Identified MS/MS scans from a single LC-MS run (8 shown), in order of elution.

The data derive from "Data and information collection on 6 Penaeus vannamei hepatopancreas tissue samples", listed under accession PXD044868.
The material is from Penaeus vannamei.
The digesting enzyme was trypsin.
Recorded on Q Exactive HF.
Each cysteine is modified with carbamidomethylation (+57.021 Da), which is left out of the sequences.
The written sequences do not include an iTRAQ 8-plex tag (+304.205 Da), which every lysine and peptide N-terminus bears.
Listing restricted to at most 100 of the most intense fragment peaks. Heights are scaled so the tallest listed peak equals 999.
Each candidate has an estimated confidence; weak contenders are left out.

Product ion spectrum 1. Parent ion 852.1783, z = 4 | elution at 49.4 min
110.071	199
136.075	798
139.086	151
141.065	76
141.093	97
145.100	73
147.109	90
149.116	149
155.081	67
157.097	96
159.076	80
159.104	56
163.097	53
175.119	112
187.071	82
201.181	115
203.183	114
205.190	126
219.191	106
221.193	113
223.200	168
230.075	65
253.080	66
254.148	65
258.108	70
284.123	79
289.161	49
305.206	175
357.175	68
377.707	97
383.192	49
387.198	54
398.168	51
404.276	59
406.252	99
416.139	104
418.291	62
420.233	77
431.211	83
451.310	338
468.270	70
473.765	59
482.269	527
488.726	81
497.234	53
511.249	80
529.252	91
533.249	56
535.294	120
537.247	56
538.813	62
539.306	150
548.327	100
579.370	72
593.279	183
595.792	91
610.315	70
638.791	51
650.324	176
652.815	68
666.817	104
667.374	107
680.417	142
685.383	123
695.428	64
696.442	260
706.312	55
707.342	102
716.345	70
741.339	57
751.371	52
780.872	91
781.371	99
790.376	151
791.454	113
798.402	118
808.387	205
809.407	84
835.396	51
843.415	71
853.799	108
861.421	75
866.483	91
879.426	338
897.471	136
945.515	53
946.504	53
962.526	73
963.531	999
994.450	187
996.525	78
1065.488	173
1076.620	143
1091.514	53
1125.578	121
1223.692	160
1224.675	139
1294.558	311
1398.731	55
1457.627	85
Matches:
  TEDGTANAGGDYVGAEGTLVFLPGETQK (prob. 90%)
Peak identities:
- 451.310: y(1)
- 579.370: y(2)
- 680.417: y(3)
- 866.483: y(5)
- 963.531: y(6)
- 482.269: y(6)²⁺
- 1076.620: y(7)
- 538.813: y(7)²⁺
- 1223.692: y(8)
- 406.252: b(1)
- 535.294: b(2)
- 650.324: b(3)
- 707.342: b(4)
- 808.387: b(5)
- 879.426: b(6)
- 791.454: y(4)-H2O
- 945.515: y(6)-H2O
- 946.504: y(6)-NH3
- 473.765: y(6)-NH3²⁺
- 790.376: b(5)-H2O
- 861.421: b(6)-H2O
- 230.075: int. GGD
- 258.108: int. GAE
- 284.123: int. PGE
- 357.175: int. VGAE
- 136.075: Imm-Y

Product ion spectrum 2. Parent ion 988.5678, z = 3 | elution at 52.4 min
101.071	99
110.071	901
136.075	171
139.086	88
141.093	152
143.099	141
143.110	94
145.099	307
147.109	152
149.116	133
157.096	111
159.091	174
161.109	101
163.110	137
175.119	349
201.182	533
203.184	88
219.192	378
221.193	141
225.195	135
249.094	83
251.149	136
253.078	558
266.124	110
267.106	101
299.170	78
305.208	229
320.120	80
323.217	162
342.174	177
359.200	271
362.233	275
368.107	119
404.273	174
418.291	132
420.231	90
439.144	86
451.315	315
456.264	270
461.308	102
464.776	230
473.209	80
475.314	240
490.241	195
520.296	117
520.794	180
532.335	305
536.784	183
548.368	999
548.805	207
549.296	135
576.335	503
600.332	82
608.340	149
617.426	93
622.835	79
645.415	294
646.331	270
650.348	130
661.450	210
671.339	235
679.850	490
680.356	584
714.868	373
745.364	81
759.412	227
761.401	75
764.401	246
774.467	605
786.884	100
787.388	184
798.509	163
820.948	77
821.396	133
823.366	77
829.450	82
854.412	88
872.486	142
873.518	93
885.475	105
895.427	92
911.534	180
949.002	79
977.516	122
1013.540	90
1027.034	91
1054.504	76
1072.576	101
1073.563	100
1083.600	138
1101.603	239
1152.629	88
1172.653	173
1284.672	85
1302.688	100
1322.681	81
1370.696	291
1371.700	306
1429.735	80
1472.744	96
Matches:
  RDPGVQDVQEVIQQGVLHLPK (prob. 99%)
Peak identities:
- 451.315: y(1)
- 548.368: y(2)
- 661.450: y(3)
- 798.509: y(4)
- 461.308: b(1)
- 576.335: b(2)
- 536.784: b(7)²⁺
- 650.348: b(9)²⁺
- 714.868: b(10)²⁺
- 764.401: b(11)²⁺
- 820.948: b(12)²⁺
- 949.002: b(14)²⁺
- 977.516: b(15)²⁺
- 1083.600: b(17)²⁺
- 101.071: Imm-Q
- 110.071: Imm-H
- 305.208: whole tag

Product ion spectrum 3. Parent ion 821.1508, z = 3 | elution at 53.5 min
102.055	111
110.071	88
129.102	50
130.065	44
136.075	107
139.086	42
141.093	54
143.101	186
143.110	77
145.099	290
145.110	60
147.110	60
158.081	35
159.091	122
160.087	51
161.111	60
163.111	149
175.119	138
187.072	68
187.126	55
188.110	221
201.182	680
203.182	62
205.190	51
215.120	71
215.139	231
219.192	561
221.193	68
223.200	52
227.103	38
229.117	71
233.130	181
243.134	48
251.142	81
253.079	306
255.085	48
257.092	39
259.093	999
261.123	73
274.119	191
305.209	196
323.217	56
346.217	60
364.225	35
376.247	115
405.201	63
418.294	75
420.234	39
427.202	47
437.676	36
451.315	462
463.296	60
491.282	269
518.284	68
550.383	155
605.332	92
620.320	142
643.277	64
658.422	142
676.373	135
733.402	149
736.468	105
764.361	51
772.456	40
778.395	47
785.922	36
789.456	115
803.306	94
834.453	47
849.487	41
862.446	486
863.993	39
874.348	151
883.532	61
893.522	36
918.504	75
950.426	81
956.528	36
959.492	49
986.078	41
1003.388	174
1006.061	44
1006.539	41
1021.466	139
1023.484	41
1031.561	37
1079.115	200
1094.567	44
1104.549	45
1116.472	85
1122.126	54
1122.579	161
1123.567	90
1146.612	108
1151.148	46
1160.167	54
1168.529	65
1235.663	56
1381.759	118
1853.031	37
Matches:
  WNAIELDKFWVK (prob. 99%)
Peak identities:
- 451.315: y(1)
- 550.383: y(2)
- 736.468: y(3)
- 883.532: y(4)
- 658.422: y(5)²⁺
- 893.522: y(9)²⁺
- 986.078: y(11)²⁺
- 605.332: b(2)
- 676.373: b(3)
- 789.456: b(4)
- 918.504: b(5)
- 1146.612: b(7)
- 956.528: b(10)²⁺
- 1006.061: b(11)²⁺
- 463.296: a(1)
- 102.055: Imm-E
- 159.091: Imm-W
- 305.209: whole tag

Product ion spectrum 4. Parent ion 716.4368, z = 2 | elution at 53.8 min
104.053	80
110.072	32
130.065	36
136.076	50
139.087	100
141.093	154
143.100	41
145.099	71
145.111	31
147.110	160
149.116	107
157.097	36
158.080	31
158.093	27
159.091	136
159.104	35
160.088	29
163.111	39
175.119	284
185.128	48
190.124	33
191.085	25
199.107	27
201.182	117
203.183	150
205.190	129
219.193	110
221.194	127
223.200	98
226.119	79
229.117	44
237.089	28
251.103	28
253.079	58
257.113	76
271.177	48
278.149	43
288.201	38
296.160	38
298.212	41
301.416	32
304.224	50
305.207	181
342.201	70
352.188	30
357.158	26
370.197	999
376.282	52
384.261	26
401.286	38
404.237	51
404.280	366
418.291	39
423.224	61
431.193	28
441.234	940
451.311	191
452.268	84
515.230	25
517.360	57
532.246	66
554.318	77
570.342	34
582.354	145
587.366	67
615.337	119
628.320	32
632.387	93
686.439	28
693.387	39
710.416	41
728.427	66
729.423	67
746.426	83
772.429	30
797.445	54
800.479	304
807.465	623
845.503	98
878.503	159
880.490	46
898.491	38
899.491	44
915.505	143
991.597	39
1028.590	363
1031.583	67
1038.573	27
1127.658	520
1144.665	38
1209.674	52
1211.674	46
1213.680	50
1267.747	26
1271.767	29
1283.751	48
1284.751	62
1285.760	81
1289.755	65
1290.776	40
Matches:
  VIDNVWLIR (prob. 99%)
Peak identities:
- 175.119: y(1)
- 288.201: y(2)
- 401.286: y(3)
- 587.366: y(4)
- 686.439: y(5)
- 800.479: y(6)
- 915.505: y(7)
- 1028.590: y(8)
- 404.280: b(1)
- 517.360: b(2)
- 632.387: b(3)
- 746.426: b(4)
- 845.503: b(5)
- 1031.583: b(6)
- 1144.665: b(7)
- 158.093: y(1)-NH3
- 271.177: y(2)-NH3
- 384.261: y(3)-NH3
- 570.342: y(4)-NH3
- 728.427: b(4)-H2O
- 376.282: a(1)
- 159.091: Imm-W

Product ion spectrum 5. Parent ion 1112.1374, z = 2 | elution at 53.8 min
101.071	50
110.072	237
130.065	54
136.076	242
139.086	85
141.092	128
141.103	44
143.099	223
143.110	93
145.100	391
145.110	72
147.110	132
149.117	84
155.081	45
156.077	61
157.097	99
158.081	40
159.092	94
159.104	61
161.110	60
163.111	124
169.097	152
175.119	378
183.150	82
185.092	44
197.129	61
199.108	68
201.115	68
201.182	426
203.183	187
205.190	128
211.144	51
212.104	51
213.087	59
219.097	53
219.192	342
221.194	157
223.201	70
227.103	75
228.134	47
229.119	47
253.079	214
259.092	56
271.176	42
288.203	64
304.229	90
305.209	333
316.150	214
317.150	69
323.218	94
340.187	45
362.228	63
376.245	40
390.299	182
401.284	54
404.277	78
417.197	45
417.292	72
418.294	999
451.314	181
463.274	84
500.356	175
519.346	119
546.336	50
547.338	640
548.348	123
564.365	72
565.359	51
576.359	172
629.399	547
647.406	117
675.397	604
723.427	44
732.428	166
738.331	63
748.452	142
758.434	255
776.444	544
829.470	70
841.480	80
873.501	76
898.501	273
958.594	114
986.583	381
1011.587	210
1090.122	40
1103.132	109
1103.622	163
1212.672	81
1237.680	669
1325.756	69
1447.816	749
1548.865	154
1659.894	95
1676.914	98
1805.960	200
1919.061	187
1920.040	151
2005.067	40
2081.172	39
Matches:
  LEQTPIPEIGPDEVLLR (prob. 99%)
Peak identities:
- 175.119: y(1)
- 288.203: y(2)
- 401.284: y(3)
- 500.356: y(4)
- 629.399: y(5)
- 841.480: y(7)
- 898.501: y(8)
- 1011.587: y(9)
- 1237.680: y(11)
- 1447.816: y(13)
- 1548.865: y(14)
- 1676.914: y(15)
- 1805.960: y(16)
- 418.294: b(1)
- 547.338: b(2)
- 675.397: b(3)
- 776.444: b(4)
- 873.501: b(5)
- 986.583: b(6)
- 1212.672: b(8)
- 1325.756: b(9)
- 271.176: y(2)-NH3
- 1659.894: y(15)-NH3
- 758.434: b(4)-H2O
- 390.299: a(1)
- 519.346: a(2)
- 647.406: a(3)
- 748.452: a(4)
- 958.594: a(6)
- 1103.132: p-H2O²⁺
- 1103.622: p-NH3²⁺
- 155.081: int. GP
- 183.150: int. PI-CO
- 185.092: int. PD-CO
- 199.108: int. TP
- 211.144: int. PI
- 213.087: int. PD
- 227.103: int. PE
- 229.119: int. EV
- 340.187: int. IPE
- 101.071: Imm-Q

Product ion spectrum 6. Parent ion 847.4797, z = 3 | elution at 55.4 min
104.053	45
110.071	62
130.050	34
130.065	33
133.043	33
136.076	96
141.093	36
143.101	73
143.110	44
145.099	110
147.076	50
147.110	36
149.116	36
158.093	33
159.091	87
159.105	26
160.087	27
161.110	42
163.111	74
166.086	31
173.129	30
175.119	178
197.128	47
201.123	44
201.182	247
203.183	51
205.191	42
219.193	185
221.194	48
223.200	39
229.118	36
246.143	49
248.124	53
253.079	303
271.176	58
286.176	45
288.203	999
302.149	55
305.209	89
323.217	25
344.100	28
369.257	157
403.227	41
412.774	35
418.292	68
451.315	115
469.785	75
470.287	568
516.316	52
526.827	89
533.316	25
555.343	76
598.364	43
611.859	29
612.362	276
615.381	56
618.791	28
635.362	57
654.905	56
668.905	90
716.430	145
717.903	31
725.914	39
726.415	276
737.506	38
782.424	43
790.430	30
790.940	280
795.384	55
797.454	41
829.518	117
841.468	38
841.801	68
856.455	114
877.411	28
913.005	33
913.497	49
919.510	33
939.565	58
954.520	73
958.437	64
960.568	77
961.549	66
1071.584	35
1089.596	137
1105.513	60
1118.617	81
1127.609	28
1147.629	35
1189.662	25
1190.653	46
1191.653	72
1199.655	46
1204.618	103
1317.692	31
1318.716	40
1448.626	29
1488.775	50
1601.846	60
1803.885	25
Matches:
  KSDIGNLDEMLTVLDLR (prob. 99%)
Peak identities:
- 175.119: y(1)
- 288.203: y(2)
- 403.227: y(3)
- 516.316: y(4)
- 615.381: y(5)
- 716.430: y(6)
- 829.518: y(7)
- 960.568: y(8)
- 1089.596: y(9)
- 1204.618: y(10)
- 1317.692: y(11)
- 1488.775: y(13)
- 1601.846: y(14)
- 1803.885: y(16)
- 737.506: b(1)
- 369.257: b(1)²⁺
- 412.774: b(2)²⁺
- 939.565: b(3)
- 470.287: b(3)²⁺
- 526.827: b(4)²⁺
- 555.343: b(5)²⁺
- 612.362: b(6)²⁺
- 668.905: b(7)²⁺
- 726.415: b(8)²⁺
- 790.940: b(9)²⁺
- 856.455: b(10)²⁺
- 913.005: b(11)²⁺
- 158.093: y(1)-NH3
- 271.176: y(2)-NH3
- 598.364: y(5)-NH3
- 1071.584: y(9)-H2O
- 717.903: b(8)-NH3²⁺
- 782.424: b(9)-NH3²⁺
- 954.520: b(12)-H2O²⁺
- 1118.617: b(15)-NH3²⁺
- 841.468: p-H2O³⁺
- 841.801: p-NH3³⁺
- 173.129: int. TV-CO
- 201.123: int. TV
- 229.118: int. DI
- 104.053: Imm-M
- 305.209: whole tag

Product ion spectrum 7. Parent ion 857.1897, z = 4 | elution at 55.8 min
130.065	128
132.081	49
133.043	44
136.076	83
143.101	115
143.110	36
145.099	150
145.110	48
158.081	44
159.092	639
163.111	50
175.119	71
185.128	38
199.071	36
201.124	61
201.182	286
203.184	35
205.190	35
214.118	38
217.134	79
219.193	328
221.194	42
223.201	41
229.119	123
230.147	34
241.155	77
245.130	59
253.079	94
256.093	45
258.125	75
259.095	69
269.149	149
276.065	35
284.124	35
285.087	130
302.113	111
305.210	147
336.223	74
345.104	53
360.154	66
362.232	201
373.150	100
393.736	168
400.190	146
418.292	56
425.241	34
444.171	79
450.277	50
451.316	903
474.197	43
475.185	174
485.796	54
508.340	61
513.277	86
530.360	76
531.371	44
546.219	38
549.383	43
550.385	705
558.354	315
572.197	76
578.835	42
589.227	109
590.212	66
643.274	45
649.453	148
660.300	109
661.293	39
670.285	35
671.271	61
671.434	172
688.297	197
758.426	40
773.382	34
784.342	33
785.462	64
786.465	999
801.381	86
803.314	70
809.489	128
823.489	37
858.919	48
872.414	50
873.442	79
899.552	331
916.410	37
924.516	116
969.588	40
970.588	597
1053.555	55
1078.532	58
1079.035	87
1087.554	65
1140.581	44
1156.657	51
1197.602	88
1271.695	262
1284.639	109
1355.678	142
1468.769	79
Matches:
  GPVLDIAWDPFNDNVIASGSEDCVVK (prob. 99%)
Peak identities:
- 451.316: y(1)
- 550.385: y(2)
- 649.453: y(3)
- 809.489: y(4)
- 924.516: y(5)
- 1053.555: y(6)
- 1140.581: y(7)
- 1197.602: y(8)
- 1284.639: y(9)
- 1355.678: y(10)
- 1468.769: y(11)
- 362.232: b(1)
- 558.354: b(3)
- 671.434: b(4)
- 786.465: b(5)
- 899.552: b(6)
- 970.588: b(7)
- 1156.657: b(8)
- 1271.695: b(9)
- 530.360: a(3)
- 185.128: int. IA
- 201.124: int. LD-CO
- 214.118: int. NV
- 217.134: int. PF-CO
- 229.119: int. LD
- 245.130: int. PF
- 258.125: int. AW
- 276.065: int. DC
- 302.113: int. WD
- 360.154: int. DPF
- 373.150: int. AWD
- 425.241: int. PVLD
- 474.197: int. DPFN
- 133.043: Imm-C(cam)
- 159.092: Imm-W
- 305.210: whole tag

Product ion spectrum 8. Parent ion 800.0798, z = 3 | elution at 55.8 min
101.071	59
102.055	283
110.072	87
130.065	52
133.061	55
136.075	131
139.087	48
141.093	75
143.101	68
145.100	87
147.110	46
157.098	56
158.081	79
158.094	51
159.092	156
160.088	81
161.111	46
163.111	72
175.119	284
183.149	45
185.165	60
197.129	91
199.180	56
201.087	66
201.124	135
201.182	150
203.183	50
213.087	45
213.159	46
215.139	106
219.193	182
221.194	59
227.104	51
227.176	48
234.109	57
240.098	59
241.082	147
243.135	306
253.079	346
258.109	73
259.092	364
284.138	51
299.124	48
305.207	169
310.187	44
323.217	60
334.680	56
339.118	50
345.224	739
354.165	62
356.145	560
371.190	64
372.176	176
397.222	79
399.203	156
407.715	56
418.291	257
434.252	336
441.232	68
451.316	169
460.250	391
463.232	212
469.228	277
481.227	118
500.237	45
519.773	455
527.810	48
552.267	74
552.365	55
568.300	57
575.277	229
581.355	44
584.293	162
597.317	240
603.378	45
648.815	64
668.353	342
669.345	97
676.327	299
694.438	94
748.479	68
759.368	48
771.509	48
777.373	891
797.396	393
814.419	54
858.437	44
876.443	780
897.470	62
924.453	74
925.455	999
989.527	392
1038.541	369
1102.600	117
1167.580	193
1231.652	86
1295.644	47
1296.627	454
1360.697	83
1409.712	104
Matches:
  EYAEQLEELLVTTDDGLR (prob. 99%)
Peak identities:
- 175.119: y(1)
- 345.224: y(3)
- 460.250: y(4)
- 575.277: y(5)
- 676.327: y(6)
- 777.373: y(7)
- 876.443: y(8)
- 989.527: y(9)
- 1102.600: y(10)
- 1231.652: y(11)
- 1360.697: y(12)
- 434.252: b(1)
- 597.317: b(2)
- 668.353: b(3)
- 797.396: b(4)
- 925.455: b(5)
- 1038.541: b(6)
- 1167.580: b(7)
- 1296.627: b(8)
- 1409.712: b(9)
- 158.094: y(1)-NH3
- 759.368: y(7)-H2O
- 858.437: y(8)-H2O
- 185.165: int. LV-CO
- 199.180: int. LL-CO
- 201.087: int. AE
- 201.124: int. VT
- 213.159: int. LV
- 215.139: int. LE-CO
- 227.176: int. LL
- 240.098: int. EQ-H2O
- 241.082: int. EE-H2O
- 243.135: int. LE
- 258.109: int. EQ
- 259.092: int. EE
- 354.165: int. LEE-H2O
- 371.190: int. EQL
- 372.176: int. LEE
- 500.237: int. EQLE
- 101.071: Imm-Q
- 102.055: Imm-E
- 136.075: Imm-Y